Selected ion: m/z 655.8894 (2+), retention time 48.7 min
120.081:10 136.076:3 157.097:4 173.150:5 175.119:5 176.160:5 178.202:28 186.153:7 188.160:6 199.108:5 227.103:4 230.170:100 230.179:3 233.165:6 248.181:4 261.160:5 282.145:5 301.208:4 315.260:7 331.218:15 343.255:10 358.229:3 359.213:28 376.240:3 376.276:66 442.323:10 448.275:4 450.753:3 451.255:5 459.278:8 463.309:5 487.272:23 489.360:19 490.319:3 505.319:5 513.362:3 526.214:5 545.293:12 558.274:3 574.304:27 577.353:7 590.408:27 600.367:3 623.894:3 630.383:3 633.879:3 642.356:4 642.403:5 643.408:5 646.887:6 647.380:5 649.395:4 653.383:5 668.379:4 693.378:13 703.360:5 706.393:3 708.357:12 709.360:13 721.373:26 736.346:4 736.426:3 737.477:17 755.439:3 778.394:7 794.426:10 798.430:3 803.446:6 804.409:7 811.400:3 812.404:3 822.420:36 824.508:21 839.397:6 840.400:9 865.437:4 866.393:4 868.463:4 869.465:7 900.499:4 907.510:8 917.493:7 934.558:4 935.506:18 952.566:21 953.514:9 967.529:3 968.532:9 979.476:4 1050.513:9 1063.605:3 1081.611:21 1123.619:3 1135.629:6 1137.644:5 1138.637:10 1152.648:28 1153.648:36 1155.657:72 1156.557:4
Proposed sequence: [TMT6plex]-EQSFTIK[TMT6plex] (fairly confident, 85%); alternatively another sequence or form (doubtful, 15%)
Mods: a TMT 6/10/11-plex tag on the N-terminus and a TMT 6/10/11-plex tag on K7
Formula: C54[13C]8H101N11[15N]2O17
Calculated monoisotopic mass: 1309.7647 Da
Precursor neutral mass: 1309.764 Da
Residues whose order the peaks leave open: none
Assigned peaks:
immonium F	120.081
intact tag	230.170
a1	331.218
b1	359.213
y1	376.276
a2	459.278
b2	487.272
y2	489.360
b3	574.304
y3	590.408
precursor-H2O²⁺	646.887
precursor-NH3²⁺	647.380
a4	693.378
b4-H2O	703.360
b4	721.373
y4	737.477
a5	794.426
b5-H2O	804.409
b5	822.420
y5	824.508
a6	907.510
b6-H2O	917.493
y6-H2O	934.558
b6	935.506
y6	952.566

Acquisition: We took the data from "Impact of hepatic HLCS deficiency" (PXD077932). Sample: Mus musculus. Experimental condition: run type: fraction series; material: liver; genotype: Hlcs floxed; time: 24 h fasted; tmt mix: eGFP-injected control and iCre-injected Hlcs liver knockout; fraction: 4. Protein cleavage by trypsin. Data were collected with HCD fragmentation on Orbitrap Fusion Lumos.